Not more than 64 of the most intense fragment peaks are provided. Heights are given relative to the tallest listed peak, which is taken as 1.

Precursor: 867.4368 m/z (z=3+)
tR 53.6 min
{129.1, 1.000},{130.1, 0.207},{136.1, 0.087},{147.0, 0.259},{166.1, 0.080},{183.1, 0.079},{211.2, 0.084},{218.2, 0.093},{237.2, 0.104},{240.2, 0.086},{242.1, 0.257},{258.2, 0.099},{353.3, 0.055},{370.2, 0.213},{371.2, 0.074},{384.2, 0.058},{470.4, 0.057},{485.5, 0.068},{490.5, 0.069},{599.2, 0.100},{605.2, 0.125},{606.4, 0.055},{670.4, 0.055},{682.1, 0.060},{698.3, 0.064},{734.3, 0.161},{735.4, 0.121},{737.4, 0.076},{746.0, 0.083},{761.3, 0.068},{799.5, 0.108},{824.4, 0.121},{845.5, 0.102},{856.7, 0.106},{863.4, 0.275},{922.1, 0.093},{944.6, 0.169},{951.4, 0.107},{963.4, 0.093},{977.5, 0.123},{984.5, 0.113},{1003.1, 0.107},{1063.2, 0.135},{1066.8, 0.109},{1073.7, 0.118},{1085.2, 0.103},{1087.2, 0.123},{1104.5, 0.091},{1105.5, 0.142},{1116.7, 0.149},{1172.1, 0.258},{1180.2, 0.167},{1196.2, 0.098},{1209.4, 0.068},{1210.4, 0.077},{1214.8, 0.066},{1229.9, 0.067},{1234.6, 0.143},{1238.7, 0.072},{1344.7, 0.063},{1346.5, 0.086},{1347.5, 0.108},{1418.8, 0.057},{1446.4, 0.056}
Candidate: LKQVEDEKNGLLEQLEEEEEAK - 99%
Calculated mass: 2599.2865 Da; Precursor error: +0.8 ppm; Intensity explained: 42%; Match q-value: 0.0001; Source protein: Myosin-9 (myh9.S, A0A1L8GGP5); Residues: 1331-1352
Fragment ions:
- 129.1: y1-H2O
- 147.0: y1
- 218.2: y2
- 242.1: b2
- 353.3: b3-NH3
- 370.2: b3
- 371.2: b3 M+1
- 605.2: y5
- 734.3: y6
- 863.4: y7
- 944.6: y16 2+
- 1063.2: b18 2+
- 1066.8: y18 2+
- 1104.5: y9
- 1180.2: y20 2+
- 1346.5: y11

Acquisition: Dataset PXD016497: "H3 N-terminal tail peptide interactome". Taxon: Xenopus laevis. Recorded for this sample: material: egg extract; extract: biotinylated H3.3 N-terminal tail peptide pull-down, streptavidin beads. The proteins were cleaved with trypsin. Instrument = Orbitrap Fusion; fragmentation = HCD. Expect fragment mass errors of up to 0.5 m/z.